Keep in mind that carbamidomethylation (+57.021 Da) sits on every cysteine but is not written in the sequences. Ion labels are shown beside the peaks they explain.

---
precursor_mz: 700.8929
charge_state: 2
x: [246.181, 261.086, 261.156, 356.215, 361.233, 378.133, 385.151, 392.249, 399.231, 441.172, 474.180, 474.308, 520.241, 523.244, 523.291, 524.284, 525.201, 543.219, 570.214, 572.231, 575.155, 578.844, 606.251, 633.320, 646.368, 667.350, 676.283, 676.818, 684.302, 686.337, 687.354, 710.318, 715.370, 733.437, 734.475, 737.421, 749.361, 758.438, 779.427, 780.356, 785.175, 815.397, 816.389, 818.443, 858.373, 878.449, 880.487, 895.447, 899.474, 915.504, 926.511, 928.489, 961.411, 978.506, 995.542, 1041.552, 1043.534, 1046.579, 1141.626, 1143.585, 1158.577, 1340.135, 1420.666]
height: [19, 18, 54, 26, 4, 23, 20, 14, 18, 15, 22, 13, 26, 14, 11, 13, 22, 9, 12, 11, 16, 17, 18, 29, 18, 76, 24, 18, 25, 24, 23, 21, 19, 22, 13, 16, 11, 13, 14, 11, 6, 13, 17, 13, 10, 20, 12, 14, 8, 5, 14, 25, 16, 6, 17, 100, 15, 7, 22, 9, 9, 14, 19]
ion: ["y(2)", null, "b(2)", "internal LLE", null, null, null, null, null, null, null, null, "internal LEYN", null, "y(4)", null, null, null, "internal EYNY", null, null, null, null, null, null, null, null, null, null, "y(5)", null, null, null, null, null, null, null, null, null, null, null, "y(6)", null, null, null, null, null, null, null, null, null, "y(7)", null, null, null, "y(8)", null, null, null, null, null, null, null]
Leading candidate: LFVLLEYNYVK
Certainty: 99%
Could also be: none
Mods: none; Theoretical neutral mass: 1399.7751 Da; Error: -2.8 ppm; Share of listed intensity explained: 26%; Bond coverage: 7 of 10; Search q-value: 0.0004; Order not shown by the fragments: L1-F2, N8-Y9, V10-K11

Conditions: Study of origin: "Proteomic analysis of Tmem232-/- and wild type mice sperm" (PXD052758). Source species: Mus musculus. Sample conditions: material: sperm from caudal epididymis; time: 8 weeks old; multiplexed genotypes: Tmem232 knockout and wild type. Proteolytic enzyme: trypsin. Instrument of acquisition: timsTOF Pro. Peaks come from MaxQuant's processed lists, in which most multiply charged fragments are given as 1+.